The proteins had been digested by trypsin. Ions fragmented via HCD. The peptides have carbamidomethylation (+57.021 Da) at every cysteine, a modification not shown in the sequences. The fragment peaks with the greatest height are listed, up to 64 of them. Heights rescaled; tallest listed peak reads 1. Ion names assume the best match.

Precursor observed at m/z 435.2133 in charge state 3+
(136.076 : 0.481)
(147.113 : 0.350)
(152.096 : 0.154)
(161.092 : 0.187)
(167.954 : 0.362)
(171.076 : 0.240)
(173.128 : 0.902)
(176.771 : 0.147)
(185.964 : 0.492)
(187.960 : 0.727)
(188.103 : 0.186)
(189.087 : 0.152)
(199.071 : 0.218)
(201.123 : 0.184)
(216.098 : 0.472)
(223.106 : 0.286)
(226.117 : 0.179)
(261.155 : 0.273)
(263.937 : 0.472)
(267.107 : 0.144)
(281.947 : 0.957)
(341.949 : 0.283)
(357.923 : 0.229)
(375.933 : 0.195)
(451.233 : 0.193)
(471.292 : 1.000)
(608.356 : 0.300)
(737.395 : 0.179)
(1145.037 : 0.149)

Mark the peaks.
147.113 -> y1 +K | 261.155 -> y2 +N | 471.292 -> y4 +PL | 608.356 -> y5 +H | 737.395 -> y6 +E | 216.098 -> b2 +TN | 199.071 -> b2-NH3 | 188.103 -> a2 | 136.076 -> imm(Y)

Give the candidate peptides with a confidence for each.
TNTSYEHPLNK
Conf.: 99%

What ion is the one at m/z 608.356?
You are looking at y5 at m/z 608.356, which corresponds to the last 5 residues (HPLNK), charge 1+.

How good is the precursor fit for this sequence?
A theoretical m/z of 435.2141 puts the error at -1.8 ppm.